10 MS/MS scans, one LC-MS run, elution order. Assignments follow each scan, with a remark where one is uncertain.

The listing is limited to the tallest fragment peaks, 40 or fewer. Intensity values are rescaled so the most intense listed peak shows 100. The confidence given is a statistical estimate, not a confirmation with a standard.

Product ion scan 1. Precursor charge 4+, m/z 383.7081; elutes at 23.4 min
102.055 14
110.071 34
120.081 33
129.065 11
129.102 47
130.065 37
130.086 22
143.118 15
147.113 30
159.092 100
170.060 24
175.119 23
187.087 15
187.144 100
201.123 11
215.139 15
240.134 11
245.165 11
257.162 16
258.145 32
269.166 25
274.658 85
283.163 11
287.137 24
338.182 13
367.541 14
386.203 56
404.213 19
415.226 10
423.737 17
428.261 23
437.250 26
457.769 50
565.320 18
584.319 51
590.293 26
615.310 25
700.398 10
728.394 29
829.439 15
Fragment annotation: Imm-E 102.055; y1-H2O 129.102; y1-NH3 130.086; y1 147.113; Imm-W 159.092; a2 187.144; b2 215.139; y2-H2O 257.162; b6+++ 258.145; y4-NH3++ 287.137; y3-H2O 386.203; y3 404.213; b7++ 415.226; y4 590.293; b7 829.439
Sequence: TIK(+57.02)KDEGIWEQK [less likely]; alternatively TIKK(+57.02)DEGIWEQK [less likely]; alternatively TIKKD(+57.02)EGIWEQK [less likely]; alternatively TIKKDE(+57.02)GIWEQK [less likely]

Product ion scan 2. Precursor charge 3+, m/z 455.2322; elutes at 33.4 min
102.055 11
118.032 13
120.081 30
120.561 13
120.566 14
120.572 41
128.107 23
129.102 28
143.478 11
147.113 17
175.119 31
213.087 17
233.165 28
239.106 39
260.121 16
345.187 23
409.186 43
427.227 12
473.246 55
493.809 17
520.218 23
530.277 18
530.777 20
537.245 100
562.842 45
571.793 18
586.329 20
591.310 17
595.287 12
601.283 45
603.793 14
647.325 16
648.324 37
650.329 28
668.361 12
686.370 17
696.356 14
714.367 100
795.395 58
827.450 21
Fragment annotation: Imm-E 102.055; y1 175.119; y4-H2O++ 260.121; y3-CH4SO 345.187; y3 409.186; y4-CH4SO 473.246; y4-NH3 520.218; y4 537.245; y5-CH4SO 586.329; b10++ 595.287; b5 601.283; y5 650.329; a6 686.370; b6-H2O 696.356; b6 714.367; b7 827.450
Sequence: KLS(+27.99)DELLQSM(+15.99)R [more likely than not]

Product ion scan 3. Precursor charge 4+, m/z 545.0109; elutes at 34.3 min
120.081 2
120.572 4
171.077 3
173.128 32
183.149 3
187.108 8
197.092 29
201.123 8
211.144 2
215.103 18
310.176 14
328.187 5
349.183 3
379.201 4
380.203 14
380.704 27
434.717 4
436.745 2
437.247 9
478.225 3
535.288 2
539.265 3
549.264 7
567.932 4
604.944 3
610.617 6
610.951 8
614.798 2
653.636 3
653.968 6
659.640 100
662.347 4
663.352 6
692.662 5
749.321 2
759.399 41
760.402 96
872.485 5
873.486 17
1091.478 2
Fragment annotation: Imm-F 120.081; a2 173.128; b2 201.123; y3 349.183; y6++ 379.201; y7-H2O++ 434.717; y14+++ 567.932; y15+++ 610.617; y15+++ isotope 610.951; y10++ 614.798; y16+++ 659.640; y17+++ 692.662
Sequence: TVFQSRDDINDEIH(+57.02)TSSR [less likely]

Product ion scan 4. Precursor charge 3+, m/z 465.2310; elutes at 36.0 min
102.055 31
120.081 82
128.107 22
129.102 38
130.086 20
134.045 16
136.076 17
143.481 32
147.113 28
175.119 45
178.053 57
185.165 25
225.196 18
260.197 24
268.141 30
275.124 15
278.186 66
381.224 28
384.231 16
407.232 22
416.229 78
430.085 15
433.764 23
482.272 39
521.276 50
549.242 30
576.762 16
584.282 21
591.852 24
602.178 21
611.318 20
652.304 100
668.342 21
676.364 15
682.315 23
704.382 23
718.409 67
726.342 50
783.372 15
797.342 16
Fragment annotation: a1 102.055; Imm-F 120.081; y1-H2O 129.102; y1-NH3 130.086; y1 147.113; y2 260.197; b2-H2O 268.141; b3-H2O 381.224; y3 407.232; b4 482.272; y4 521.276; b5 611.318; y5 668.342; b6 726.342; y6 783.372
Sequence: ERIT(-18.01)EDFNM(+15.99)LK [less likely]; alternatively ERITE(-18.01)DFNM(+15.99)LK [less likely]; alternatively E(-18.01)RITEDFNM(+15.99)LK [less likely]
Source protein: Mitotic chromosome and X-chromosome-associated protein mix-1 (mix-1, Q09591)

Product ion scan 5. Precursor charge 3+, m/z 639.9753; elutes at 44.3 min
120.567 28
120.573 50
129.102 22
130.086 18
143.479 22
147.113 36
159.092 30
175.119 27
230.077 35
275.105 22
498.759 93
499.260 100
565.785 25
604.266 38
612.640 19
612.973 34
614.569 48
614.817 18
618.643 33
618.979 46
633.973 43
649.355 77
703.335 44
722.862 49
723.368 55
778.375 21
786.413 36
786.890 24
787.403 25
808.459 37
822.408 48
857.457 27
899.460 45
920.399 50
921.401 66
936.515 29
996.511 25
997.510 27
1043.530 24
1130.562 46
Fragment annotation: y1-H2O 129.102; y1-NH3 130.086; y1 147.113; Imm-W 159.092; b2 275.105; y9++ 565.785; p-H2O+++ 633.973; y5 649.355; y12++ 722.862; y12++ isotope 723.368; y13-NH3++ 778.375; y6 786.413; y13++ 786.890; y14++ 822.408; y7 857.457; y8 1043.530; y9 1130.562
Sequence: (+42.01)-MTAQSQVSWAHPEYIK [more likely than not]

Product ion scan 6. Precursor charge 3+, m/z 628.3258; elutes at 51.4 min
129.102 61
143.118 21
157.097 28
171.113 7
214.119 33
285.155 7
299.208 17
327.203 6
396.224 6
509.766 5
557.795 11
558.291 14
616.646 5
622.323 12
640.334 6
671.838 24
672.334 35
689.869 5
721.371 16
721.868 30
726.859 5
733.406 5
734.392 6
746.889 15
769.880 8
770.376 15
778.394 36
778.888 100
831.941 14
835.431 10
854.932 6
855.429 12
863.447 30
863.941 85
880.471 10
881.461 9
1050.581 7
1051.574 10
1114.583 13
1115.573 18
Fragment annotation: a2 129.102; GL-CO internal 143.118; b2 157.097; GL internal 171.113; b3 214.119; GLN internal 285.155; a4 299.208; b4 327.203; y8++ 509.766; y9++ 558.291; p-H2O+++ 622.323; y11-CH4SO++ 640.334; y11++ 672.334; y12-CH4SO++ 689.869; y12++ 721.868; y6 734.392; y13-CH4SO++ 746.889; y13-NH3++ 770.376; y13++ 778.888; y15-CH4SO++ 831.941; y14++ 835.431; b16++ 854.932; y15-NH3++ 855.429; y15++ 863.941; y7 881.461; y9-CH4SO 1051.574; y9 1115.573
Sequence: GVGLNVNNPHFLIM(+15.99)Q(+0.98)GR [about even]; alternatively GVGLNVNN(+0.98)PHFLIM(+15.99)QGR [less likely]; alternatively GVGLNVN(+0.98)NPHFLIM(+15.99)QGR [less likely]; alternatively GVGLN(+0.98)VNNPHFLIM(+15.99)QGR [less likely]
Source protein: Mitotic chromosome and X-chromosome-associated protein mix-1 (mix-1, Q09591)

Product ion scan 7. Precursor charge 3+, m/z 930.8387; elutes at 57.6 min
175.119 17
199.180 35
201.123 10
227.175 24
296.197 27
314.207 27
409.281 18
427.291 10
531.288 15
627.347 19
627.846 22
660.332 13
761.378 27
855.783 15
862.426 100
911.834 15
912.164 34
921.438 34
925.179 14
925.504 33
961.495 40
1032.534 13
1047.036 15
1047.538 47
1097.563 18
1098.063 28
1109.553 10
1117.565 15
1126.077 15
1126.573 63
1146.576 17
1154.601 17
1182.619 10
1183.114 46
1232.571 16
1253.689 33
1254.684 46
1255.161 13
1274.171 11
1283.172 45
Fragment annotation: a2 199.180; b2 227.175; b3-H2O 296.197; b3 314.207; b4-H2O 409.281; b4 427.291; y17++ 1047.036; y18++ 1097.563; y18++ isotope 1098.063; y19-NH3++ 1117.565; y19++ 1126.077; y20++ 1182.619
Sequence: IISILGTPTK(+57.02)LENEQDAYSRPLFK [less likely]; alternatively IISILGTPTKLENEQD(+57.02)AYSRPLFK [less likely]; alternatively IISILGTPTKLENE(+57.02)QDAYSRPLFK [less likely]; alternatively IISILGTPTKLE(+57.02)NEQDAYSRPLFK [less likely]

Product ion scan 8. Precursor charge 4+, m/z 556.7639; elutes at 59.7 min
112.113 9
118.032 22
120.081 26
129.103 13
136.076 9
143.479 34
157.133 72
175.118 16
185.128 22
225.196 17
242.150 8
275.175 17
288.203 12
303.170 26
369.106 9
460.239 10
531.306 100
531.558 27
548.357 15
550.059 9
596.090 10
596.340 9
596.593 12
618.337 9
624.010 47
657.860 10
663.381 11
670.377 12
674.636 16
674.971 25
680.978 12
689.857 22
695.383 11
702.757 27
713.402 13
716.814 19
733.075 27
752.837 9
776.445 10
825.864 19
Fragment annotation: nothing assigned
Sequence: unassigned

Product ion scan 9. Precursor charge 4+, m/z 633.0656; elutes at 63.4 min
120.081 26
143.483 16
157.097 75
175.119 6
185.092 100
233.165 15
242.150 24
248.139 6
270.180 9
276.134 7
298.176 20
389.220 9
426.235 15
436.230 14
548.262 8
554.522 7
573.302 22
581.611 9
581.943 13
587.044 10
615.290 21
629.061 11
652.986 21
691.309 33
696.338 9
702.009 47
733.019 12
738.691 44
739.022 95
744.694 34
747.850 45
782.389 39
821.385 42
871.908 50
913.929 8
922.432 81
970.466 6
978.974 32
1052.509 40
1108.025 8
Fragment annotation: Imm-F 120.081; a2 157.097; y1 175.119; b2 185.092; IQ internal 242.150; a3 270.180; y4++ 276.134; b3 298.176; IQF internal 389.220; b4 426.235; y3 436.230; b5 573.302; y14+++ 581.611; y14+++ isotope 581.943; y19++++ 587.044; y15+++ 615.290; y16+++ 652.986; y11++ 691.309; y17+++ 702.009; y18+++ 744.694; y12++ 747.850; y19+++ 782.389; y13++ 821.385; y14++ 871.908; y15++ 922.432; y16-NH3++ 970.466; y16++ 978.974; y17++ 1052.509; y18-NH3++ 1108.025
Sequence: (+26.02)-SAIQFLTTFLDNNRHGHDFNR [more likely than not]

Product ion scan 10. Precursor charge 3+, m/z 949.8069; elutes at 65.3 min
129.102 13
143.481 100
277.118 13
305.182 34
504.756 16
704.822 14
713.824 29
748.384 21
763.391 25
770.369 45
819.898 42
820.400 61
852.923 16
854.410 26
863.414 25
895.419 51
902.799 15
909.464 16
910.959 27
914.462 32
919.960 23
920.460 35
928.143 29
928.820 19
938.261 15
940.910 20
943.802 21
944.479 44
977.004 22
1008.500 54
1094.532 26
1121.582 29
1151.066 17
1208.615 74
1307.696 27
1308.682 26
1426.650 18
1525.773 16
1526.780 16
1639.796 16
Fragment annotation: y1-H2O 129.102; b2 277.118; y3 305.182; y9++ 504.756; b12-H2O++ 704.822; b12++ 713.824; y7 748.384; b13++ 770.369; b14++ 819.898; b14++ isotope 820.400; b15-H2O++ 854.410; b15++ 863.414; y8 895.419; b16-H2O++ 910.959; b16++ 919.960; b16++ isotope 920.460; p-CH4SO+++ 928.143; p-NH3+++ 943.802; y9 1008.500; y10 1121.582; y11 1208.615; y12 1307.696; b12 1426.650
Sequence: EFDNKGVRDYAMIVSLLM(+15.99)NEVTSAK via the M+1 peak [highly likely]
Mods: oxidation on M18 | Calculated mass: 2845.3990 Da | Source protein: Chromosome condensation protein dpy-27 (dpy-27, P48996) | Order not fixed by the main ion series: E1-F2, D3-M12, N19-T22, S23-K25

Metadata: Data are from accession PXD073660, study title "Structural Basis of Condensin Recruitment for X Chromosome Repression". The origin of the sample is Caenorhabditis elegans. The study asks how the C. elegans dosage compensation condensin IDC is recruited to the X chromosomes and identifies SDC-3 as an adaptor binding the DPY-27 elbow. Purified recombinant condensin IDC subcomplexes and SDC-3 fragments were cross-linked with BS3 and analysed by cross-linking mass spectrometry to support cryo-EM structural modelling. Recorded for this sample: treatment: BS3 cross-linking; dose: 0.5 mM BS3; extract: in-gel trypsin digest of cross-linked bands. Proteolysis: trypsin. What were the spectra measured on? Orbitrap Ascend.